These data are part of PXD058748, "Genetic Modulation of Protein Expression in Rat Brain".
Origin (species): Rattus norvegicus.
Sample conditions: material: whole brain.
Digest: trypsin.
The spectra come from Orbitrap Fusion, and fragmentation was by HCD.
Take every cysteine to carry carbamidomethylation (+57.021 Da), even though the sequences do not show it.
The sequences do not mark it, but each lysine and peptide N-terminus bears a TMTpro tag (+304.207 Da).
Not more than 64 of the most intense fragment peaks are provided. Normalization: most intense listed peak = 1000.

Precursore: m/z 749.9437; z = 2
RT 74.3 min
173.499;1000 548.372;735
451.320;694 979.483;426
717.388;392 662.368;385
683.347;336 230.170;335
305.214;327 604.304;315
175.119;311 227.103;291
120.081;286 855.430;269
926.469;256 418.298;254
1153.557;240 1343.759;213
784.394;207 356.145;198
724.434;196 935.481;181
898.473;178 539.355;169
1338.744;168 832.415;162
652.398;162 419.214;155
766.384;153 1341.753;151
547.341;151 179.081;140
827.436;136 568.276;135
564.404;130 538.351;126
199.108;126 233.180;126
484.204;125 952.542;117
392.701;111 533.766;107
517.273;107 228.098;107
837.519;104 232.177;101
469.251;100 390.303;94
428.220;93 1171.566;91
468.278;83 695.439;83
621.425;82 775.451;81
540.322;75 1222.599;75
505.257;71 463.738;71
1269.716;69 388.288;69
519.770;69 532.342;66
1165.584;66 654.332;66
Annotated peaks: 451.320 (y1 +K) | 564.404 (y2 +L) | 724.434 (y3 +C) | 837.519 (y4 +I) | 952.542 (y5 +D) | 418.298 (b1 +L) | 547.341 (b2 +E) | 662.368 (b3 +D) | 775.451 (b4 +I) | 935.481 (b5 +C) | 390.303 (a1) | 305.214 (intact tag)
Assignment: LEDICLK
Estimated confidence: very strong, 98%
Elemental formula: C54[13C]14H117N11[15N]4O19S
Precursor error: +0.4 ppm
From protein: Calmodulin-regulated spectrin-associated protein 2 (Camsap2, D4AEC2)
Taxon: Rattus norvegicus
Observed mass: 1497.873 Da